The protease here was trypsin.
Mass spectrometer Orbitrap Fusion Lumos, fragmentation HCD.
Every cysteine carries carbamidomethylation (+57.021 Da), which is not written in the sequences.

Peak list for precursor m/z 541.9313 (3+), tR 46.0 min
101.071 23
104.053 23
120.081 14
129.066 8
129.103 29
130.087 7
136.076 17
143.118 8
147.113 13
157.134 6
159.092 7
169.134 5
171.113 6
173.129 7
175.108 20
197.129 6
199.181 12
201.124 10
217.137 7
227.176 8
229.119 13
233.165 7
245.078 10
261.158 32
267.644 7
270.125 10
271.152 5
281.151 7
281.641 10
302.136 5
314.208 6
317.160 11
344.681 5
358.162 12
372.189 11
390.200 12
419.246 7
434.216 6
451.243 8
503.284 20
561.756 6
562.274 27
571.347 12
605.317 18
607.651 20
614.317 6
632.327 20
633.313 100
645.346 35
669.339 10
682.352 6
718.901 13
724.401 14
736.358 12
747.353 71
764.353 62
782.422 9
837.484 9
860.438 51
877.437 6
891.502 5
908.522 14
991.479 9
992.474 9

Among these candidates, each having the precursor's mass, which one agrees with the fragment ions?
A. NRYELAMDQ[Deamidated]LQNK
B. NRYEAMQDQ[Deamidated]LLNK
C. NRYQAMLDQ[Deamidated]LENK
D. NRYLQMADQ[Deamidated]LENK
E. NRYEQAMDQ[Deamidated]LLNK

Pick C, NRYQAMLDQ[Deamidated]LENK. Matched fragment ions of the b and y series: 5 for A, 4 for B, 17 for C, 10 for D and 4 for E.

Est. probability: 0.99
Fragment assignments: 633.313 b5+, 747.353 y6+, 764.353 b6+, 860.438 y7+, 261.158 y2+, 129.103 y1-H2O+, 562.274 b4+, 101.071 Imm-Q, 104.053 Imm-M, 632.327 y5+, 503.284 y4+, 605.317 a5+, 136.076 Imm-Y, 147.113 y1+, 229.119 internal-LD, 736.358 a6+, 390.200 y3+, 358.162 internal-LDQ[Deamidated], 317.160 b5++, 372.189 y3-H2O+, 245.078 internal-DQ[Deamidated], 201.124 internal-LD-CO, 281.641 b4++, 992.474 b8+, 991.479 y8+, 130.087 y1-NH3+, 877.437 b7+, 614.317 y5-H2O+, 434.216 b3+, 271.152 b2+